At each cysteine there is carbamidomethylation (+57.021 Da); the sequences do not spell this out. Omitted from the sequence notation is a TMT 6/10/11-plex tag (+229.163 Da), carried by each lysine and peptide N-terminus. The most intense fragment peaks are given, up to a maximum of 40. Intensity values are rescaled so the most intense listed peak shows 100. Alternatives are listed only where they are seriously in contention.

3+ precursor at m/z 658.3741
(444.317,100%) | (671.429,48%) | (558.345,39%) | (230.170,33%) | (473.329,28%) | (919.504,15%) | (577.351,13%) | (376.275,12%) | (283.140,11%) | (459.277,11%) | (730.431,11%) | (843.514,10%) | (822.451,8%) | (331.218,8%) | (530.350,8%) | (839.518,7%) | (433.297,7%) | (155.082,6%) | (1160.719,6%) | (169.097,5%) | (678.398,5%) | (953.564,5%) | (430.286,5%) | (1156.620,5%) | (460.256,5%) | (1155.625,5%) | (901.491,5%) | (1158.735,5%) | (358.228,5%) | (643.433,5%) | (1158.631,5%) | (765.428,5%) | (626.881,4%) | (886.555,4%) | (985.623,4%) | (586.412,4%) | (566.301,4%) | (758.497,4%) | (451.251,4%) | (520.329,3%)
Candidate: GATVLPANTPGSTGSGK [high]
Modified residues: only the fixed ones
Theoretical neutral mass: 1972.0995 Da
Bonds covered: 14 of 16
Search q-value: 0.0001
Organism: Rattus norvegicus
Precursor neutral mass: 1972.100 Da
Order not shown by the fragments: G1-A2, P6-A7
Ion assignments: 376.28 is y1, 433.30 is y2, 520.33 is y3, 577.35 is y4, 678.40 is y5, 765.43 is y6, 822.45 is y7, 919.50 is y8, 460.26 is y8^2, 358.23 is b2, 459.28 is b3, 558.35 is b4, 671.43 is b5, 839.52 is b7, 953.56 is b8, 901.49 is y8-H2O, 451.25 is y8-H2O^2, 530.35 is a4, 643.43 is a5, 155.08 is internal PG, 169.10 is internal PA, 283.14 is internal PAN, 230.17 is whole tag

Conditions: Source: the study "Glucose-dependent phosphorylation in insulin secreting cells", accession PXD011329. This one is from Rattus norvegicus. Sample details: strain: INS-1E; material: cell lysate; medium: Krebs-Ringer bicarbonate HEPES buffer; multiplexed conditions: high glucose 16.7 mM and low glucose 2.5 mM at 5, 30 and 60 min. Proteins were proteolysed with trypsin. Spectra were acquired on LTQ Orbitrap Elite.